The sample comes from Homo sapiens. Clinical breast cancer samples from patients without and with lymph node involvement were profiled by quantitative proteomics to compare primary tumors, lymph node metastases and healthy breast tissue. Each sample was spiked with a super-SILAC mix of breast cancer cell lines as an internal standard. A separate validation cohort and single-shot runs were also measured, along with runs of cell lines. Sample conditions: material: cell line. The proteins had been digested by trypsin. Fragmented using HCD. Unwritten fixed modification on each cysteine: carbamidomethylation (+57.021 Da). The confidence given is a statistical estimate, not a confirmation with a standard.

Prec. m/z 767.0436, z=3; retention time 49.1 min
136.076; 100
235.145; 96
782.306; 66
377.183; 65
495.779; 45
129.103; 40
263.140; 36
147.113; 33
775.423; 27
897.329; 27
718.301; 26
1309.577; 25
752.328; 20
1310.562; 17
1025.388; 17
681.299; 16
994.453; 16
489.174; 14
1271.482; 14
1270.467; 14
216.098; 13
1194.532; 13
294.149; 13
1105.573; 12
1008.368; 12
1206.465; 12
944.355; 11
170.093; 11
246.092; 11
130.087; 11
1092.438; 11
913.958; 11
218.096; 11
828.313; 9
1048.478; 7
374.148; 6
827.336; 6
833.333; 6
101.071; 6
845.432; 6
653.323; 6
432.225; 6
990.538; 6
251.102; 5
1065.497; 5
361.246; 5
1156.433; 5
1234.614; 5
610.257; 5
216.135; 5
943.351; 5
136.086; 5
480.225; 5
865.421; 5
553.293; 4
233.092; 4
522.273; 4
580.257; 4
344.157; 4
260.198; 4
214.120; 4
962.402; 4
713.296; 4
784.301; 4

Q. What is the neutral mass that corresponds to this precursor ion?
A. It comes to 2298.109 Da, via (m/z − 1.00728) × 3.

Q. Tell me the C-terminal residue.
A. Lysine, symbol K.

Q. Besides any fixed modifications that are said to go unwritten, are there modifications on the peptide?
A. Yes, it carries deamidation on N12.

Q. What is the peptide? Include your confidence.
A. TNQEHAALEAEN[Deamidated]SKGEVETLK
P(correct): 99%

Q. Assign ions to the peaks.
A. imm(Q) 101.07; y1-18 129.10; y1-17 130.09; y1 147.11; b2 216.10; y2 260.20; b3 344.16; y3 361.25; y9(2+) 495.78; y10(2+) 553.29; b5 610.26; y12(2+) 653.32; b6 681.30; b7 752.33; y7 775.42; y16(2+) 845.43; b8 865.42; y17(2+) 913.96; y9 990.54; b9 994.45; b10-17 1048.48; b10 1065.50; y10 1105.57; b11 1194.53; y11 1234.61; b12 1309.58

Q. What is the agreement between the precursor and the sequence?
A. The computed m/z is 767.0398; the error is therefore +5.0 ppm.

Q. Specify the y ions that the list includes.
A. y1, y2, y3, y7, y9, y10, y11, y12, y16 and y17.

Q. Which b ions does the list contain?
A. b2, b3, b5, b6, b7, b8, b9, b10, b11 and b12.